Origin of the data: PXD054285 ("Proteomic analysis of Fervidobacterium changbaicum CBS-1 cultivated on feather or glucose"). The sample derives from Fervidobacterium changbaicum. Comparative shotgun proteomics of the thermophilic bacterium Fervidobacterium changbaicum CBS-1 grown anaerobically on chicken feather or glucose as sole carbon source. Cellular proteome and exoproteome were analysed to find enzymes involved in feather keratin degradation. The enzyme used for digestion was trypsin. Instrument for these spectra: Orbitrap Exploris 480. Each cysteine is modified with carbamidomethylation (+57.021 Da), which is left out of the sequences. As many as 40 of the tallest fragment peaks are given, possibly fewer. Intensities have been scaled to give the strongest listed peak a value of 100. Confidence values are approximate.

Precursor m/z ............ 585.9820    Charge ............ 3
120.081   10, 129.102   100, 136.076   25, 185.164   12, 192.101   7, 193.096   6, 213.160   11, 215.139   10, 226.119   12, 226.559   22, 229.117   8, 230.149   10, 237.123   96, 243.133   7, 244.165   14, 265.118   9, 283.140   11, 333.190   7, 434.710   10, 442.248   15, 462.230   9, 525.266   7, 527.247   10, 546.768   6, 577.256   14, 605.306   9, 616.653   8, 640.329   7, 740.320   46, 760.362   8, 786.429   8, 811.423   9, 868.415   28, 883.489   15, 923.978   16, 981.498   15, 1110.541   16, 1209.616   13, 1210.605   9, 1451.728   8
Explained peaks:
y1-H2O: 129.102
y2: 244.165
y9++: 442.248
b7: 760.362
y8: 786.429
y9: 883.489
Possible peptides: {"MNKDGTLIPSAAAEIPK": "90%"}
PTMs: none | Formula: C76H130N20O25S | Calculated mass: 1754.9237 Da | Precursor error: +0.3 ppm | Matched intensity: 24% | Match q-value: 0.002 | Protein: ABC transporter substrate-binding protein (CBS1_04840, A0ABX5QRL8) | Position in protein: 60-76 | Species: Fervidobacterium changbaicum | Stretches of unproven order: M1-L7, S10-I15, P16-K17